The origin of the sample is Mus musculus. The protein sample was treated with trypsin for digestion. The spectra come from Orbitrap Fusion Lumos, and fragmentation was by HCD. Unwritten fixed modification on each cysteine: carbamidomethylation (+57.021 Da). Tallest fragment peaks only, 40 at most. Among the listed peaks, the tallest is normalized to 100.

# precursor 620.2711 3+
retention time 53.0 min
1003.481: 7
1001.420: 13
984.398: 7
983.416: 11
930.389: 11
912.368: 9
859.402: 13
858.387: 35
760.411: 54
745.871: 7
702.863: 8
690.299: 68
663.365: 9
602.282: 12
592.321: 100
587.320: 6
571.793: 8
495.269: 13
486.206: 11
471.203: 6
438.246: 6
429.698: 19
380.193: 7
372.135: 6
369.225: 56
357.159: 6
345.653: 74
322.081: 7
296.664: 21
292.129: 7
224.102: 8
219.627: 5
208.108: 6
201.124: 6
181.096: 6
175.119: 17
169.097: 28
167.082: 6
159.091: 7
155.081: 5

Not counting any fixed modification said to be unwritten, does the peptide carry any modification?
Yes, the peptide bears phosphorylation on S15.

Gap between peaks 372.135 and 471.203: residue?
Difference 99.068, in line with valine (V) (residue mass 99.068).

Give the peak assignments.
{"y6-H3PO4": 592.321, "y6^2+": 345.653, "y6": 690.299, "y3": 369.225, "y8-H3PO4": 760.411, "y8": 858.387, "int AP": 169.097, "y6-H3PO4^2+": 296.664, "y8^2+": 429.698, "y1": 175.119, "y5-H3PO4": 495.269, "b10": 1001.420, "int PCVE": 486.206, "b9-H2O": 912.368, "y7-H3PO4": 663.365, "imm W": 159.091, "int PGS(+79.97)": 322.081, "int PCV": 357.159, "b5": 471.203, "y4-H3PO4": 438.246, "b4": 372.135, "int GP": 155.081, "y4-H3PO4^2+": 219.627}

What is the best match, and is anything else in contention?
GGPCVESWGAPAPGS(+79.97)PPR (confidence 0.99)

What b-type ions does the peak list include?
b4, b5 and b10.

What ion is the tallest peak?
The signal at m/z 592.321 is annotated y6-H3PO4: the last 6 residues (PGSPPR), charge 1+ after loss of phosphoric acid.

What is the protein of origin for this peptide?
Calcium/calmodulin-dependent protein kinase kinase 2 (Camkk2, Q8C078), residues 558 to 575.

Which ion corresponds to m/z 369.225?
m/z 369.225 is due to y3, that is, the last 3 residues (PPR), charge 1+.